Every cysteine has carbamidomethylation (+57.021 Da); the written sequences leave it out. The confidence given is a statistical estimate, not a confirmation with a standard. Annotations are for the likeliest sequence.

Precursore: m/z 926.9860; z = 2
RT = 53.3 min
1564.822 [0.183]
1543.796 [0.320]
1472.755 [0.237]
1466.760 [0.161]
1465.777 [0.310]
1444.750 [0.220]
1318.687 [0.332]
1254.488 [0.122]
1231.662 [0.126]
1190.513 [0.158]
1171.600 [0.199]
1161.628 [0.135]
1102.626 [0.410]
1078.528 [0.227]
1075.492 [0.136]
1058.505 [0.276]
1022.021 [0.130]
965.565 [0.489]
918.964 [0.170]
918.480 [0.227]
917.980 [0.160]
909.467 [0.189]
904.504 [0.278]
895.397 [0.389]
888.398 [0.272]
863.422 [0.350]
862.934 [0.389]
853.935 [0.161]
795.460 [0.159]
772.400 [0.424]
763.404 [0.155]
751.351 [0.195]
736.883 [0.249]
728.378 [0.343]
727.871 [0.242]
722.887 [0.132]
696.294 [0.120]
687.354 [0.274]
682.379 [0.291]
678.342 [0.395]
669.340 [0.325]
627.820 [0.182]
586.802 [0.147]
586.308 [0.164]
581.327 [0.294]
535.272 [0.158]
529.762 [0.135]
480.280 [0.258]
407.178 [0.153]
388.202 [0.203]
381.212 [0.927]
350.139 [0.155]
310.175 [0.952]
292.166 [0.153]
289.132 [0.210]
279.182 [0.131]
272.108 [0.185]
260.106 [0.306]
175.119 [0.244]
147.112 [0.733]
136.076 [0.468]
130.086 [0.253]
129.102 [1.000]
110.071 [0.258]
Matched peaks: 129.102 is y1-H2O | 310.175 is y2 | 381.212 is y3 | 147.112 is y1 | 965.565 is y9 | 136.076 is Imm-Y | 772.400 is b14²⁺ | 1102.626 is y10 | 678.342 is b12-H2O²⁺ | 862.934 is y15²⁺ | 728.378 is b13-NH3²⁺ | 1318.687 is y12 | 1543.796 is b14 | 1465.777 is y13 | 260.106 is int CV | 581.327 is y5 | 682.379 is y6 | 1058.505 is b9 | 687.354 is b12²⁺ | 888.398 is b7 | 480.280 is y4 | 110.071 is Imm-H | 130.086 is y1-NH3 | 736.883 is b13²⁺ | 727.871 is b13-H2O²⁺ | 1472.755 is b13 | 918.480 is prec-NH3²⁺ | 289.132 is b2 | 388.202 is b3 | 1171.600 is b10 | 751.351 is b6 | 272.108 is b2-NH3 | 1564.822 is y14 | 627.820 is b11-H2O²⁺ | 586.308 is b10²⁺ | 853.935 is b15²⁺ | 917.980 is prec-H2O²⁺ | 795.460 is y7 | 535.272 is b4 | 763.404 is b14-H2O²⁺ | 292.166 is y2-H2O | 529.762 is b9²⁺ | 1231.662 is y11
Candidate: KCVFSEHGLLTTVAYK [99%]
PTMs: only the fixed ones
Formula: C84H133N21O24S
Theoretical neutral mass: 1851.9553 Da
Mass error: +1.2 ppm
Intensity explained: 77%

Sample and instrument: The sample comes from Homo sapiens. Recorded for this sample: material: ejaculated spermatozoa. Proteins were digested with trypsin. Fragmentation | HCD.